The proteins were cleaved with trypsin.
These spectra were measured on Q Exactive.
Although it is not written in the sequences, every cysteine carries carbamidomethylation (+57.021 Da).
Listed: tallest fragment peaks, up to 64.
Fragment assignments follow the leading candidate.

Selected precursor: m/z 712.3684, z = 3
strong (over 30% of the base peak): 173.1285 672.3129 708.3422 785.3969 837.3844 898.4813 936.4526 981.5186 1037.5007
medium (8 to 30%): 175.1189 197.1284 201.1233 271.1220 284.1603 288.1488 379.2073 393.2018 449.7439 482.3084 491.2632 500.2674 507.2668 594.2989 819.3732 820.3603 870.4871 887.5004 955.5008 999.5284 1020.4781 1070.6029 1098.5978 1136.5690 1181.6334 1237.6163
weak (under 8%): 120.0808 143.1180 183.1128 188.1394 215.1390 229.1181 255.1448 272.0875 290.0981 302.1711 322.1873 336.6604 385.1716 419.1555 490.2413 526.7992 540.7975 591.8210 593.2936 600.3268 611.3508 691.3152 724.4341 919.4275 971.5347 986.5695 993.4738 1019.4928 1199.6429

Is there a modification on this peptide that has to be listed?
No modifications to list.

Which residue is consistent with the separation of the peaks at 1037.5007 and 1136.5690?
For a gap of 99.0683, the match is valine (V), with residue mass 99.0684.

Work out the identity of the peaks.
[(175.1189, "y1"), (322.1873, "y2"), (379.2073, "y3"), (507.2668, "y4"), (594.2989, "y5"), (708.3422, "y6"), (837.3844, "y7"), (936.4526, "y8"), (1037.5007, "y9"), (1136.5690, "y10"), (1237.6163, "y11"), (288.1488, "b2"), (672.3129, "b6"), (336.6604, "b6++"), (785.3969, "b7"), (393.2018, "b7++"), (898.4813, "b8"), (449.7439, "b8++"), (999.5284, "b9"), (500.2674, "b9++"), (1098.5978, "b10"), (1199.6429, "b11"), (600.3268, "b11++"), (490.2413, "y4-NH3"), (691.3152, "y6-NH3"), (819.3732, "y7-H2O"), (820.3603, "y7-NH3"), (919.4275, "y8-NH3"), (1019.4928, "y9-H2O"), (1020.4781, "y9-NH3"), (271.1220, "b2-NH3"), (981.5186, "b9-H2O"), (491.2632, "b9-H2O++"), (540.7975, "b10-H2O++"), (1181.6334, "b11-H2O"), (870.4871, "a8"), (971.5347, "a9"), (1070.6029, "a10"), (173.1285, "int TV-CO"), (183.1128, "int TV-H2O"), (197.1284, "int LT-H2O"), (201.1233, "int TV"), (215.1390, "int LT"), (229.1181, "int DI"), (284.1603, "int TVT-H2O"), (302.1711, "int TVT"), (385.1716, "int PATD"), (120.0808, "imm(F)")]

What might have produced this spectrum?
MRPATDILTVTVENSQGFR 99%

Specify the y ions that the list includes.
y1, y2, y3, y4, y5, y6, y7, y8, y9, y10 and y11.